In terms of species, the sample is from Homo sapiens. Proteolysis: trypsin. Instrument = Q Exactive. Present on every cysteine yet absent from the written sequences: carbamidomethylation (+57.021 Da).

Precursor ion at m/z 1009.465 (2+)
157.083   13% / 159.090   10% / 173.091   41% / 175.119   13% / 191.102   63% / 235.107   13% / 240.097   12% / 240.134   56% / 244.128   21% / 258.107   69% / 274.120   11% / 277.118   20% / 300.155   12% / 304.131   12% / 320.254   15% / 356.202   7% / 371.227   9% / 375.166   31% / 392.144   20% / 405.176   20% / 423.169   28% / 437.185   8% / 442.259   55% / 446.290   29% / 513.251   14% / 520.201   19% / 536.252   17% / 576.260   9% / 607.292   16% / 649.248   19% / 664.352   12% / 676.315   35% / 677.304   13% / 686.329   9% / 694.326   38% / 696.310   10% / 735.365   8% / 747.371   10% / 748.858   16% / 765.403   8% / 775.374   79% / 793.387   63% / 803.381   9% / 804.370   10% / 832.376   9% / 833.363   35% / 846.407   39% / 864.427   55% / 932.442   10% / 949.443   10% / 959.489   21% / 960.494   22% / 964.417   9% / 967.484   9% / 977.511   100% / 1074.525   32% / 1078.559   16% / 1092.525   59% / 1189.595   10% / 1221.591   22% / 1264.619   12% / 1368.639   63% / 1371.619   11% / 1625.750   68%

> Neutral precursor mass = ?
A neutral mass of 2016.915 Da follows from (m/z − 1.00728) × 2.

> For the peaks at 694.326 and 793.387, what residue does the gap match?
The gap comes to 99.061. The residue that fits is valine (V), residue mass 99.068.

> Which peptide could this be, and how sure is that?
EKLCYVALDFEQEMATA
Confidence: 0.99
Not ruled out: none close

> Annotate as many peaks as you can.
977.511 b8, 775.374 b6-H2O, 258.107 internal EQ, 1625.750 b13, 1368.639 b11, 793.387 b6, 191.102 y2, 1092.525 b9, 240.134 b2-H2O, 864.427 b7, 173.091 y2-H2O, 846.407 b7-H2O, 694.326 b5, 676.315 b5-H2O, 1074.525 b9-H2O, 375.166 y4-H2O, 423.169 internal CYV, 1221.591 b10-H2O, 960.494 b8-NH3, 244.128 y3-H2O, 959.489 b8-H2O, 392.144 internal DFE, 405.176 internal FEQ, 277.118 internal FE, 520.201 internal DFEQ, 536.252 internal LCYV, 748.858 b12 2+, 513.251 b4-H2O, 677.304 b5-NH3, 300.155 internal ALD, 240.097 internal EQ-H2O, 304.131 internal MAT, 274.120 internal LC, 804.370 b13-H2O 2+, 371.227 b3, 437.185 internal LCY